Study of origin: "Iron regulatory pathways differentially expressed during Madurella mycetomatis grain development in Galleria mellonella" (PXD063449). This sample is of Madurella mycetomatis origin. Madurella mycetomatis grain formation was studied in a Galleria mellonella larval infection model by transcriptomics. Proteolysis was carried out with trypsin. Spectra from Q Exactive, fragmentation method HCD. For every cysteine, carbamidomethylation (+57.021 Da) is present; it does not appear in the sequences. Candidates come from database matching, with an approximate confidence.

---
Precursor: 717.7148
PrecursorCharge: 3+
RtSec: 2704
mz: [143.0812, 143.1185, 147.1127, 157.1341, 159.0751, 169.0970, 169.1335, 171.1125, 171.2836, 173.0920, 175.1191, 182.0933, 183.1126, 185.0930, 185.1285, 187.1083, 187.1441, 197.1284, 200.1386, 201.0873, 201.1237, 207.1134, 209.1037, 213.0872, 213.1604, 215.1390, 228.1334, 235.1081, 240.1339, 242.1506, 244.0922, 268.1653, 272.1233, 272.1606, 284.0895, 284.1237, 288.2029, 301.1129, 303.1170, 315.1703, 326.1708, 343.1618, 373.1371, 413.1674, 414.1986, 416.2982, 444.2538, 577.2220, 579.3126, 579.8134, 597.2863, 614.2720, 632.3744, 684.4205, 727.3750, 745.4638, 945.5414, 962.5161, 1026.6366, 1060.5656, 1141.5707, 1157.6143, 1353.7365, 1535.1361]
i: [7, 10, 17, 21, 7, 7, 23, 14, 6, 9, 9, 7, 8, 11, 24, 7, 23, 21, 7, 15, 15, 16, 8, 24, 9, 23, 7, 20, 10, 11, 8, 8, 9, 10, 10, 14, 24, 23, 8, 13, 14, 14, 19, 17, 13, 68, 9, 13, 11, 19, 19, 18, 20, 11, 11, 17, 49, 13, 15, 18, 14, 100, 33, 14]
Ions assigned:
1157.6143  y(10)
416.2982  y(3)
945.5414  y(8)
1353.7365  y(12)
185.1285  b(2)
157.1341  a(2)
632.3744  y(5)
373.1371  int AEGD
1060.5656  y(9)
745.4638  y(6)
147.1127  y(1)
413.1674  int PDAE
284.1237  int PDA
343.1618  int GDVA
242.1506  int VAA
579.3126  y(10)²⁺
240.1339  int AAP
272.1233  int GDV
268.1653  int APV
200.1386  y(3)-NH3²⁺
Shortlist:
#1 IAEGDVAAAPVPDAEITDIRK (99%)
Theoretical neutral mass: 2150.1219 Da | Cleavages seen: 9 of 20 | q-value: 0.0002 | Protein: Two-component system protein A (MMYC01_205211, A0A175W6V4) | Order taken from the database: I1-A2, E3-A9, P10-V11, A14-E15, T17-D18, I19-R20